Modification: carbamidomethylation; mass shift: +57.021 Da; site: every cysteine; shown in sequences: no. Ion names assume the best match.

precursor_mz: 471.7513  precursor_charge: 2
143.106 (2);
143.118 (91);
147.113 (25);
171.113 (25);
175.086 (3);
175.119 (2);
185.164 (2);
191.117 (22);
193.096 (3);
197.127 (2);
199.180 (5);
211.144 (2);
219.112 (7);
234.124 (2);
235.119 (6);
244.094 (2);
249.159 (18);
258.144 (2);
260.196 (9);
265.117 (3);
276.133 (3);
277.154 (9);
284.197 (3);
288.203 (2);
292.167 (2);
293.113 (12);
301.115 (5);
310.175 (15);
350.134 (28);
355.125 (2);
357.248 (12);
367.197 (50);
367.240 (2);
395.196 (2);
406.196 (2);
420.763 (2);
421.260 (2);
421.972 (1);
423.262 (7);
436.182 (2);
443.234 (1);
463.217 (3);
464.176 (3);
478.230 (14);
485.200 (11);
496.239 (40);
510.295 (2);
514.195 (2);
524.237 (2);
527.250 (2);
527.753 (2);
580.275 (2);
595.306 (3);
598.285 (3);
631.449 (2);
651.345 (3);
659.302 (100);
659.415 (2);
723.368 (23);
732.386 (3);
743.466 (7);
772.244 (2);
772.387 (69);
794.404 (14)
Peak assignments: 659.302 is y5+ | 143.118 is a2+ | 772.387 is y6+ | 367.197 is y3+ | 496.239 is y4+ | 350.134 is YEG internal | 171.113 is b2+ | 147.113 is y1+ | 249.159 is IY-CO internal | 310.175 is y2+ | 478.230 is y4-H2O+ | 293.113 is YE internal | 277.154 is IY internal | 265.117 is YE-CO internal | 463.217 is IYEG internal | 284.197 is b3+ | 292.167 is y2-H2O+ | 406.196 is IYE internal | 443.234 is y7++
Candidate: GLIYEGYK
Match confidence: 99%
Bond coverage: 7 of 7; Species: Bdellovibrio bacteriovorus; Measured neutral mass: 941.488 Da; Residues the ladder does not order: none

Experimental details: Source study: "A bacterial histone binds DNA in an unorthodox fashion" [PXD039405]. Recorded for this sample: organism: Bdellovibrio bacteriovorus; material: cells; extract: whole cell extract; method: Q Exactive, HCD, 120 min gradient. The peptides result from digestion with trypsin. Precursors were fragmented using HCD.